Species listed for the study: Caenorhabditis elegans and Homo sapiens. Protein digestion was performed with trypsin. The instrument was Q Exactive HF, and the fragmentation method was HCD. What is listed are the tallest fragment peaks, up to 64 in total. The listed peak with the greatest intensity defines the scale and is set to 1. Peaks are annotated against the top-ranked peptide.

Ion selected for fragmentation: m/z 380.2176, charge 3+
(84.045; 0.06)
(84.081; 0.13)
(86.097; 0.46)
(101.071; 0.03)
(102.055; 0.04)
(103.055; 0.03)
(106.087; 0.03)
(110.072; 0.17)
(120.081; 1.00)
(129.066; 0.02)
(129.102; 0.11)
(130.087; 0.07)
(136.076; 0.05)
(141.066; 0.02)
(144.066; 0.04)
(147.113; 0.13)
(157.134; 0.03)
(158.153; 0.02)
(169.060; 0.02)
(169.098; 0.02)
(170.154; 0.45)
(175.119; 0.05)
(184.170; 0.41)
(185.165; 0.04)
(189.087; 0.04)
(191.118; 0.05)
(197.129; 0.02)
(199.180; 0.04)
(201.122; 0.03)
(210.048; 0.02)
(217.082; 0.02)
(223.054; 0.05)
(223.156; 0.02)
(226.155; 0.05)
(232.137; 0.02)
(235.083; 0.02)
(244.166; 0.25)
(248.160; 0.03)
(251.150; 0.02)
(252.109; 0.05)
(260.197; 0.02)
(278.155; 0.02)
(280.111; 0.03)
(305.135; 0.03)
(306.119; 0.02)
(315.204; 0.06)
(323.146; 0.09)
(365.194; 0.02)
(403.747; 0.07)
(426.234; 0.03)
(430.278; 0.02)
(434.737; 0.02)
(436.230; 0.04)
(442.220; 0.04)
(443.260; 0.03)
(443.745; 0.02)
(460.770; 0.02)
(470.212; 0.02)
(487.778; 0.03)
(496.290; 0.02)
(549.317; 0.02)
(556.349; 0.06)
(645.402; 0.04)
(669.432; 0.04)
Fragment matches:
- y1, 147.113
- y2, 244.166
- y3, 315.204
- y4, 443.260
- y5, 556.349
- y6, 669.432
- y7^2, 403.747
- y8^2, 460.770
- y9^2, 496.290
- b4, 470.212
- y1-H2O, 129.102
- y1-NH3, 130.087
- y2-H2O, 226.155
- y4-NH3, 426.234
- y9-NH3^2, 487.778
- a2, 191.118
- a4, 442.220
- AP internal, 169.098
- HL-CO internal, 223.156
- HL internal, 251.150
- NH internal, 252.109
- ANH internal, 323.146
- NHL internal, 365.194
- ANHL internal, 436.230
- Imm-Q-NH3, 84.045
- Imm-K-NH3, 84.081
- Imm-L/I, 86.097
- Imm-Q, 101.071
- Imm-H, 110.072
- Imm-F, 120.081
Call: FANHLIQAPK (confidence 0.99)
Mods: none
Molecular formula: C53H83N15O13
Matched intensity: 64%
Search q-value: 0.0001
Protein: CUB_2 domain-containing protein (C49C3.9, Q9XUF6)
Location: 385-394
Protein's organism: Caenorhabditis elegans
Neutral mass: 1137.631 Da
Stretches of unproven order: none